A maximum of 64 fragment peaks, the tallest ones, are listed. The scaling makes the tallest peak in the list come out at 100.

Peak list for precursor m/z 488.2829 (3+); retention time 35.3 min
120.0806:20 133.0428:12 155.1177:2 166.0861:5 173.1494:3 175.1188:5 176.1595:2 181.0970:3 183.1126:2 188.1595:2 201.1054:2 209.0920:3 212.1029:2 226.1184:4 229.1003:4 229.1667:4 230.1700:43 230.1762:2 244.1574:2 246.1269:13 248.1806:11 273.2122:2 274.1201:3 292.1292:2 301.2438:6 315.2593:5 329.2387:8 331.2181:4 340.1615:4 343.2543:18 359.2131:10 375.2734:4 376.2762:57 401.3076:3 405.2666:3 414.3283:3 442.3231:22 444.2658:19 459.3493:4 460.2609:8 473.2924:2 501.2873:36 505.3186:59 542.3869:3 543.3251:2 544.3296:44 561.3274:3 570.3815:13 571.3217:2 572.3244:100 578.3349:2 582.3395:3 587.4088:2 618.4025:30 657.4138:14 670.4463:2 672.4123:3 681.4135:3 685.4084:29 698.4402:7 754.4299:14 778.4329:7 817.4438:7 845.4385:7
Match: (+229.16)-VDGALC(+57.02)LEK(+229.16)
Estimated probability: 99%
Mods: a TMT 6/10/11-plex tag on the N-terminus, carbamidomethylation on C6 and a TMT 6/10/11-plex tag on K9
Formula: C58[13C]8H113N13[15N]2O19S
Monoisotopic mass: 1461.8267 Da
Precursor error: +0.1 ppm
Share of listed intensity explained: 69%
Bond coverage: 8 of 8
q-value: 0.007
Taxon: Rattus norvegicus
Order taken from the database: none
Fragment assignments:
376.2762 → y_1
505.3186 → y_2
618.4025 → y_3
778.4329 → y_4
329.2387 → b_1
444.2658 → b_2
501.2873 → b_3
572.3244 → b_4
685.4084 → b_5
845.4385 → b_6
244.1574 → y_2-H2O++
301.2438 → a_1
473.2924 → a_3
544.3296 → a_4
657.4138 → a_5
817.4438 → a_6
246.1269 → int(LC(+57.02)-CO)
274.1201 → int(LC(+57.02))
133.0428 → imm C(cam)
230.1700 → tag ion

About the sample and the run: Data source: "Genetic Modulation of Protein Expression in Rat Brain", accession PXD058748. Source organism: Rattus norvegicus. Sample conditions: material: whole brain. Protease for the digest: trypsin. How were the spectra acquired? On Orbitrap Fusion, using HCD.